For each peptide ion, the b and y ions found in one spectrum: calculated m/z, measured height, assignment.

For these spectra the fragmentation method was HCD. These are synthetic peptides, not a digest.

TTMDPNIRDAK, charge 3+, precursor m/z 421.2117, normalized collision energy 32
147.113 19 [y1]; 203.103 20 [b2]
218.150 51 [y2]; 333.177 2 [y3]
358.706 2 [y6++]; 407.233 100 [y7++]
464.746 12 [y8++]; 489.278 6 [y4]
530.266 8 [y9++]; 580.790 2 [y10++]
602.362 10 [y5]; 716.405 17 [y6]
813.458 51 [y7]; 928.485 9 [y8]

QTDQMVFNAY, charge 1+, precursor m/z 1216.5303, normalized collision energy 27
230.114 9 [b2]; 345.140 58 [b3]
367.161 7 [y3]; 473.199 49 [b4]
514.230 13 [y4]; 604.240 100 [b5]
703.308 95 [b6]; 744.339 9 [y6]
850.376 36 [b7]; 964.419 22 [b8]
1035.456 44 [b9]

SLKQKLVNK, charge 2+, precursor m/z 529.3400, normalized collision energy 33
147.113 56 [y1]; 201.123 23 [b2]
261.156 84 [y2]; 329.218 8 [b3]
360.224 28 [y3]; 365.235 3 [y6++]
399.266 3 [b7++]; 429.282 100 [y7++]
456.287 10 [b8++]; 457.277 29 [b4]
473.308 37 [y4]; 485.824 25 [y8++]
585.372 13 [b5]; 601.403 46 [y5]
698.456 19 [b6]; 729.462 79 [y6]
797.524 33 [b7]; 857.557 81 [y7]
911.567 16 [b8]

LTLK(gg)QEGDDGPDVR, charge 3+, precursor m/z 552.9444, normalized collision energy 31
175.119 18 [y1]; 215.139 53 [b2]
243.637 19 [y4++]; 272.148 10 [y5++]
274.187 100 [y2]; 285.684 2 [b4++]
328.223 1 [b3]; 329.661 2 [y6++]
349.713 1 [b5++]; 414.235 1 [b6++]
486.267 32 [y4]; 543.289 85 [y5]
570.361 6 [b4]; 658.315 42 [y6]
665.305 60 [y11++]; 698.420 4 [b5]
721.847 41 [y12++]; 772.371 23 [y13++]
773.342 23 [y7]; 827.462 2 [b6]
830.364 50 [y8]; 884.484 2 [b7]
959.406 30 [y9]; 999.511 1 [b8]
1087.465 27 [y10]; 1171.559 3 [b10]
1329.603 2 [y11]

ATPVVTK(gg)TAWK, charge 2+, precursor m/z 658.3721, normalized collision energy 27
147.113 3 [y1]; 173.092 3 [b2]
333.192 3 [y2]; 369.213 2 [b4]
404.229 1 [y3]; 468.282 1 [b5]
474.269 1 [y7++]; 505.277 3 [y4]
572.330 100 [y9++]; 622.854 3 [y10++]
747.415 4 [y5]; 811.467 2 [b7]
848.462 16 [y6]; 947.531 25 [y7]
1046.599 5 [y8]; 1143.652 11 [y9]

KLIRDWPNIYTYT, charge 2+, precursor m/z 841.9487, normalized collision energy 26
120.066 3 [y1]; 242.186 2 [b2]
283.129 43 [y2]; 355.270 2 [b3]
384.177 10 [y3]; 511.371 3 [b4]
512.290 18 [b8++]; 547.240 15 [y4]
568.832 58 [b9++]; 626.398 17 [b5]
650.364 66 [b10++]; 660.324 2 [y5]
700.888 100 [b11++]; 782.420 51 [b12++]
812.478 27 [b6]; 871.420 10 [y7]
909.531 3 [b7]; 1023.573 12 [b8]
1057.499 5 [y8]; 1136.657 41 [b9]
1299.721 22 [b10]; 1400.769 6 [b11]

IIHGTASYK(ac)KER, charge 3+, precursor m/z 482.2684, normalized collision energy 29
175.119 8 [y1]; 216.632 1 [y3++]
227.175 5 [b2]; 301.685 7 [y4++]
304.162 10 [y2]; 364.234 11 [b3]
383.216 7 [y5++]; 426.732 5 [y6++]
432.257 21 [y3]; 462.251 7 [y7++]
512.775 4 [y8++]; 541.285 55 [y9++]
593.341 3 [b6]; 602.362 15 [y4]
609.815 100 [y10++]; 666.357 8 [y11++]
680.373 3 [b7]; 765.425 16 [y5]
852.457 7 [y6]; 923.495 4 [y7]
1024.542 4 [y8]; 1081.564 11 [y9]

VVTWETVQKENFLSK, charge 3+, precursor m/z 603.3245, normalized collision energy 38
147.113 44 [y1]; 199.144 89 [b2]
234.145 100 [y2]; 300.192 8 [b3]
347.229 24 [y3]; 369.195 10 [y6++]
494.297 16 [y4]; 546.806 5 [y9++]
597.330 21 [y10++]; 608.340 29 [y5]
615.314 8 [b5]; 661.851 21 [y11++]
716.361 5 [b6]; 737.383 49 [y6]
754.891 13 [y12++]; 805.415 11 [y13++]
831.430 3 [b14++]; 865.478 49 [y7]
943.488 3 [b8]; 993.536 33 [y8]
1092.605 24 [y9]; 1193.652 32 [y10]
1322.695 24 [y11]